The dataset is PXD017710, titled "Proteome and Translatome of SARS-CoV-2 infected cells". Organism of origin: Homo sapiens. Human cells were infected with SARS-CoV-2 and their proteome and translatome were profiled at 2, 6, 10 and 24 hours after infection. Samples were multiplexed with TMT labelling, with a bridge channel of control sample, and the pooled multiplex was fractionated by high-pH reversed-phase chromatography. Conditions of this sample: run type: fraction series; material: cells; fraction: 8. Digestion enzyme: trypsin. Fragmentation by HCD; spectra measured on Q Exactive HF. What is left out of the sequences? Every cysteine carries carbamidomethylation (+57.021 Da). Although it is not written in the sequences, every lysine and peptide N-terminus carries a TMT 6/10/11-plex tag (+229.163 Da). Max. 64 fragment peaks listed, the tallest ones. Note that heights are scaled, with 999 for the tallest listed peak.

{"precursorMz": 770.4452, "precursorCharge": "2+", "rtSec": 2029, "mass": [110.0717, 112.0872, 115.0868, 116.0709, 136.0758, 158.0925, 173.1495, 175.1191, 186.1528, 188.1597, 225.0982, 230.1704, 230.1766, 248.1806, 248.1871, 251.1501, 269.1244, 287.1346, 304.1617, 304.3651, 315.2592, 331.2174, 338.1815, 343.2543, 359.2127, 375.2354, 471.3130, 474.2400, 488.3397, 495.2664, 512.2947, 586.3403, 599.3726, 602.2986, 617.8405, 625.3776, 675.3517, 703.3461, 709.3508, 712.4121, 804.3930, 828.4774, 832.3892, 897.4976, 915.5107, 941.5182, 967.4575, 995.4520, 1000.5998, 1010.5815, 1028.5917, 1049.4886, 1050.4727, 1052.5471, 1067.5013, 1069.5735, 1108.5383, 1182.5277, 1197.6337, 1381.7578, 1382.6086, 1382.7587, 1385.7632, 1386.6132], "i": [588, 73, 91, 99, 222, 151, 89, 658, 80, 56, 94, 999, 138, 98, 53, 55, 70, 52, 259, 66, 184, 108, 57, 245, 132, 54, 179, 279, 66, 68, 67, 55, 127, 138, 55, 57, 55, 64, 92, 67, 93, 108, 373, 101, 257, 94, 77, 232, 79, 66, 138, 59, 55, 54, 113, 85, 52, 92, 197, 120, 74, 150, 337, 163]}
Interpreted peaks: 230.1704 (intact tag), 175.1191 (y1), 110.0717 (immonium H), 915.5107 (b6), 343.2543 (b1), 1197.6337 (y10), 315.2592 (a1), 471.3130 (b2), 158.0925 (y1-NH3), 1028.5917 (b7), 599.3726 (b3), 828.4774 (b5), 897.4976 (b6-H2O), 941.5182 (y8), 1069.5735 (y9), 1000.5998 (a7), 112.0872 (immonium R-NH3), 495.2664 (y4-NH3), 712.4121 (y6), 512.2947 (y4), 1010.5815 (b7-H2O), 338.1815 (int. SLH), 625.3776 (y5), 617.8405 (b9-H2O²⁺), 375.2354 (y3), 1052.5471 (y9-NH3)
Rank 1: LQQTQSLHSLR
Conf.: near certain, 99%
Mods: only the fixed ones | Monoisotopic mass: 1538.8732 Da | Error: +1.7 ppm | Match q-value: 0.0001 | Organism: Homo sapiens | Order taken from the database: T4-Q5, S9-L10
Looks chimeric with: EDQTEYLEER (2+), giving 304.1617 (y2), 474.2400 (b2), 602.2986 (b3), 703.3461 (b4), 709.3508 (y5), 832.3892 (b5), 995.4520 (b6), 1067.5013 (y8), 1108.5383 (b7), 1182.5277 (y9)